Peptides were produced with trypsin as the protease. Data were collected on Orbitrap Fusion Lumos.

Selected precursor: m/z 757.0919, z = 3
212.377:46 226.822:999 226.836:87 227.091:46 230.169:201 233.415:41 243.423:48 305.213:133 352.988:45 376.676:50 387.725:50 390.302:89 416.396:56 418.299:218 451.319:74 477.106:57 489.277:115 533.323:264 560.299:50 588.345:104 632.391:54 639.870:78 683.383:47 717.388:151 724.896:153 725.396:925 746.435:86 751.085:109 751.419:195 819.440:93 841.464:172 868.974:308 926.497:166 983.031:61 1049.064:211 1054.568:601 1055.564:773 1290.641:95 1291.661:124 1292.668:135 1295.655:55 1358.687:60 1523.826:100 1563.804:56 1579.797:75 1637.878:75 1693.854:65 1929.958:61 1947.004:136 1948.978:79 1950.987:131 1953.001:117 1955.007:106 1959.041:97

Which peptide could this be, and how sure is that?
[TMTpro]-IDVNGTSK[TMTpro]EEVASGVR - 0.99

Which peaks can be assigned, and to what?
y11-NH3^2 at 725.396, y14^2 at 868.974, b2 at 533.323, b1 at 418.299, precursor-NH3^3 at 751.419, b10^2 at 841.464, y15^2 at 926.497, y11-H2O^2 at 724.896, y7 at 717.388, tag ion at 305.213, y5 at 489.277, precursor-H2O^3 at 751.085, y6 at 588.345, y12 at 1523.826, y13^2 at 819.440, a1 at 390.302, b4 at 746.435, y9^2 at 639.870, y13 at 1637.878, b3 at 632.391, y10^2 at 683.383